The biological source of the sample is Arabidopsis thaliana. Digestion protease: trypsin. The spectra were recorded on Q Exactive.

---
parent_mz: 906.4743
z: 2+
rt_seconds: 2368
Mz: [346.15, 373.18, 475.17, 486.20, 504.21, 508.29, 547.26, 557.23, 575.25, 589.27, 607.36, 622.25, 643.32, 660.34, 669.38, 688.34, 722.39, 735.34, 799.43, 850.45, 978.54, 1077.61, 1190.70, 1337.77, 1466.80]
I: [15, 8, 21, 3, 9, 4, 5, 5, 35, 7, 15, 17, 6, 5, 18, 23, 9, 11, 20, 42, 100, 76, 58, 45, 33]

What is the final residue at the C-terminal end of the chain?
R = arginine.

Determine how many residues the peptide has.
Its length is 15 residues.

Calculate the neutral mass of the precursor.
Evaluating 2 × (m/z − 1.00728) gives 1810.934 Da.

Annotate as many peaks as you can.
508.29  y4
607.36  y5 +V
722.39  y6 +D
850.45  y7 +Q
978.54  y8 +K
1077.61  y9 +V
1190.70  y10 +L
1337.77  y11 +F
669.38  y11++
1466.80  y12 +E
799.43  y13++ +M
346.15  b3 +DVM
622.25  b5 +EF
735.34  b6 +L

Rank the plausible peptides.
- DVMEFLVKQDVVAYR 99%

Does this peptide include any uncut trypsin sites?
Cleavage did not occur after K8; the total is 1.

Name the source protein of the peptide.
Thylakoid lumenal 17.9 kDa protein, chloroplastic (At4g24930, Q9SW33), residues 167 to 181 (shared; other genes: 2).

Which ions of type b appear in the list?
b3, b5 and b6.

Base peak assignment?
The m/z 978.54 peak is y8, meaning the last 8 residues (KQDVVAYR), charge 1+.